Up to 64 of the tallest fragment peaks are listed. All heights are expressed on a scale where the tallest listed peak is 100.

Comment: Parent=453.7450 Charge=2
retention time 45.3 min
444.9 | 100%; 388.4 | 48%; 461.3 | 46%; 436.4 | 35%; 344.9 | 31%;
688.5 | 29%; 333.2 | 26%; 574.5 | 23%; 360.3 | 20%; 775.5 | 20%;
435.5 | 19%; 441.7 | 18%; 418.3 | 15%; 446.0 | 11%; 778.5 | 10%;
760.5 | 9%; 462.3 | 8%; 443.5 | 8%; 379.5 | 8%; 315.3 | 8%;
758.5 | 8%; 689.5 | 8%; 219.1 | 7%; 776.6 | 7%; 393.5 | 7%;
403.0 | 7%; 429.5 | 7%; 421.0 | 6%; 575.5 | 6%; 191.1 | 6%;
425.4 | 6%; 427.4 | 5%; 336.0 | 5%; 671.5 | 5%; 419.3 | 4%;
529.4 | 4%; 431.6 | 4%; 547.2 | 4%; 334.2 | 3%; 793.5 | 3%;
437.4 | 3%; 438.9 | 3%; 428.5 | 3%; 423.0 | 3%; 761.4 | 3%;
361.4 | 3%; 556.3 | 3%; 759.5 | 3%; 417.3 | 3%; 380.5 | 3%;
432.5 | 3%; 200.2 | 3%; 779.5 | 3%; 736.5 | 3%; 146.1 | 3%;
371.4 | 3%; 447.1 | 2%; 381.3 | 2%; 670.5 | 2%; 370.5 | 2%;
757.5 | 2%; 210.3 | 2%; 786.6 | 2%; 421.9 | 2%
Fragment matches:
360.3  y3 +GRK
461.3  y4 +T
574.5  y5 +L
688.5  y6 +N
344.9  y6++
775.5  y7 +S
388.4  y7++
219.1  b2 +MS
333.2  b3 +N
547.2  b5 +LT
760.5  b7 +GR
670.5  y6-H2O
757.5  y7-H2O
758.5  y7-NH3
315.3  b3-H2O
529.4  b5-H2O
191.1  a2
418.3  a4
444.9  parent-H2O++
361.4  y3 iso1
462.3  y4 iso1
575.5  y5 iso1
689.5  y6 iso1
759.5  y7-NH3 iso1
761.4  b7 iso1
776.6  y7 iso1
Top hit: MSNLTGRK
Chance of being right: 99%
Alternative assignments: none
PTMs: none
Calculated monoisotopic mass: 905.4753 Da
Error: +0.2 ppm
Share of listed intensity explained: 67%
Backbone bonds with an ion: 6 of 7

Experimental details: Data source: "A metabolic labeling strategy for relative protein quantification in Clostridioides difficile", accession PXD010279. The sample was sourced from Clostridioides difficile 630. Recorded for this sample: strain: 630Δerm; material: cells; extract: cytosolic protein fraction; medium: brain heart infusion (BHI) complex medium; time: late exponential phase; internal standard: 15N-labelled cells grown on 15N-CDCM. Protein digestion was performed with trypsin. Fragment spectra were generated by CID and measured on LTQ Orbitrap Velos. Expect fragment mass errors of up to 0.5 m/z.